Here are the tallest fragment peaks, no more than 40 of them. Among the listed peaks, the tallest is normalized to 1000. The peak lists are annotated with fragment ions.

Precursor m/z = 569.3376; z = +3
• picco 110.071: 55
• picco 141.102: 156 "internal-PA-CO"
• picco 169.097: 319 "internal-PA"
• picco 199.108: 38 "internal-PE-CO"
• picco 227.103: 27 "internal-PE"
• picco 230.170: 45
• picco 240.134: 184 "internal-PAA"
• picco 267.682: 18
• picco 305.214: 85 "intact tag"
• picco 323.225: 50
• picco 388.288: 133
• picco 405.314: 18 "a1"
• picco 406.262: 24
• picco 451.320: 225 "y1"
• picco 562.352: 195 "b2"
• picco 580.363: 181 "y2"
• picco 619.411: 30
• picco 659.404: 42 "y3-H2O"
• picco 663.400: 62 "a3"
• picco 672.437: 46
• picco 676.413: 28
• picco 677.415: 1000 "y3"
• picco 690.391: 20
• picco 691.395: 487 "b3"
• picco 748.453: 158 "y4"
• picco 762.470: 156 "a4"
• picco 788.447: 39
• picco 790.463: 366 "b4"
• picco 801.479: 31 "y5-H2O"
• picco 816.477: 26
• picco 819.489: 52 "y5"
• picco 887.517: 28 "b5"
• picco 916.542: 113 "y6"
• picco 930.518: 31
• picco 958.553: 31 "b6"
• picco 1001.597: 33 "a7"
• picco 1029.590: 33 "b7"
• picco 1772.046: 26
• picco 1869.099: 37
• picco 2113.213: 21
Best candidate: K[TMTpro]EEVPAAPEK[TMTpro] 95%
Modified residues: a TMTpro tag on K1 and a TMTpro tag on K10 | Theoretical neutral mass: 1704.9907 Da | Bonds covered: 8 of 9 | Organism: Rattus norvegicus | Order taken from the database: K1-E2

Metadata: Sample: Rattus norvegicus. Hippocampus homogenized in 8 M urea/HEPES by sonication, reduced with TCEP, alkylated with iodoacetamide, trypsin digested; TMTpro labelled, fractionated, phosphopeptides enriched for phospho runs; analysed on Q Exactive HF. The sample: material: hippocampus; time: young adult (8 weeks old at start); tmt mix: ethanol gavage and water gavage rats; fraction: 15. Digested with trypsin. Mass spectrometer used: Q Exactive HF.